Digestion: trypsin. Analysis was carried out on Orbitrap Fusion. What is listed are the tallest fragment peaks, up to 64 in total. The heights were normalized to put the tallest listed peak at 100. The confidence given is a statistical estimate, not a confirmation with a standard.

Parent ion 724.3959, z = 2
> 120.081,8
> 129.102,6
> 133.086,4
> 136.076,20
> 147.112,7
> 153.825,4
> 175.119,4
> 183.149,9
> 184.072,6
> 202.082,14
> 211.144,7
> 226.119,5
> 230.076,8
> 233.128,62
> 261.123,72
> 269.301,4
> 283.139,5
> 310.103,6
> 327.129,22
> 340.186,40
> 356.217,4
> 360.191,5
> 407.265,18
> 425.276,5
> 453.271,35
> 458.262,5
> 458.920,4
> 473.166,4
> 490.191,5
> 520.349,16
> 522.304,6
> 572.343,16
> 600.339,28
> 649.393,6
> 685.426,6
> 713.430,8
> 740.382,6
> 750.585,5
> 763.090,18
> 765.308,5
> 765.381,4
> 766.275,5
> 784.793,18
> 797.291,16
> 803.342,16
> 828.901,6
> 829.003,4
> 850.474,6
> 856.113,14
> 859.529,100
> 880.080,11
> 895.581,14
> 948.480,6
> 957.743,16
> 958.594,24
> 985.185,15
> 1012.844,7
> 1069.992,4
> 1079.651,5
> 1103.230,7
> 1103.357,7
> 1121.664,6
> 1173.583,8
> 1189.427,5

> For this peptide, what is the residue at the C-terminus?
K, lysine.

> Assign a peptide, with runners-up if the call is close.
NDPYVPLELFLK
Conf.: 99%
Other contenders: none found

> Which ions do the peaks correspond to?
120.08 (F immonium), 129.10 (y1-H2O), 136.08 (Y immonium), 147.11 (y1), 202.08 (a2), 230.08 (b2), 310.10 (b3-NH3), 327.13 (b3), 340.19 (internal-PLE), 356.22 (internal-LEL), 360.19 (internal-PYV), 407.27 (y3), 453.27 (internal-PLEL), 473.17 (b4-NH3), 490.19 (b4), 520.35 (y4), 600.34 (internal-PLELF), 649.39 (y5), 859.53 (y7), 958.59 (y8), 1121.66 (y9)

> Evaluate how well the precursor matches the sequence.
The computed m/z is 724.3952; the error is therefore +1.0 ppm.

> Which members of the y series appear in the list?
y1, y3, y4, y5, y7, y8 and y9.

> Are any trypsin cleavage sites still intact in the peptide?
No missed cleavages.

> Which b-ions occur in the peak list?
b2, b3 and b4.